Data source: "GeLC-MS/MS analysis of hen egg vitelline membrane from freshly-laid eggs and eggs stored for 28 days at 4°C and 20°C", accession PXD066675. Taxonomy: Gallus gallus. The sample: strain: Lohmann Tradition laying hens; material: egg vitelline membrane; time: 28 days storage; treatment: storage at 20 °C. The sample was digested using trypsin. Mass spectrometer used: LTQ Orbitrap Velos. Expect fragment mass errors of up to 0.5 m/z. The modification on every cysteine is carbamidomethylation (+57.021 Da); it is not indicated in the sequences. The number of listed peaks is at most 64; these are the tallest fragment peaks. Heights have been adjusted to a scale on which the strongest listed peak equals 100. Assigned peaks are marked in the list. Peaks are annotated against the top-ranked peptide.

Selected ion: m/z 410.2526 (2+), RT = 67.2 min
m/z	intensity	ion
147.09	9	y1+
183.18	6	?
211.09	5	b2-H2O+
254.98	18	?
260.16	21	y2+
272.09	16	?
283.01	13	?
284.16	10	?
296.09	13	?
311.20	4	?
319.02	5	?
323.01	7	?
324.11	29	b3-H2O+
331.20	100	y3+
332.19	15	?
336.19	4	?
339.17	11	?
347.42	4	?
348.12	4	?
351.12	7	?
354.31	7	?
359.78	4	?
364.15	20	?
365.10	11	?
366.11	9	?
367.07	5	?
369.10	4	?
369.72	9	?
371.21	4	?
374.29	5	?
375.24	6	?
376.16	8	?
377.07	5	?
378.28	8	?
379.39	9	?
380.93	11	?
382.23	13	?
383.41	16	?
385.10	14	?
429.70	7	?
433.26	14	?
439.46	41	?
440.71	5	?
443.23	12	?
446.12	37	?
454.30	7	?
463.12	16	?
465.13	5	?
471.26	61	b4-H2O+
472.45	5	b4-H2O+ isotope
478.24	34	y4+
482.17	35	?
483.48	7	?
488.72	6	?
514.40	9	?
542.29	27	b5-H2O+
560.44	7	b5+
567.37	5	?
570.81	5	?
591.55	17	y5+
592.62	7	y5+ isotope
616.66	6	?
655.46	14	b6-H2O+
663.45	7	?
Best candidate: EVLFAIK
Match confidence: 99%
Modified residues: none; Molecular formula: C40H66N8O10; Precursor mass error: +0.6 ppm; Bond coverage: 5 of 6; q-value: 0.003; Source protein: Cochlin (COCH, O42163); Neutral mass: 818.491 Da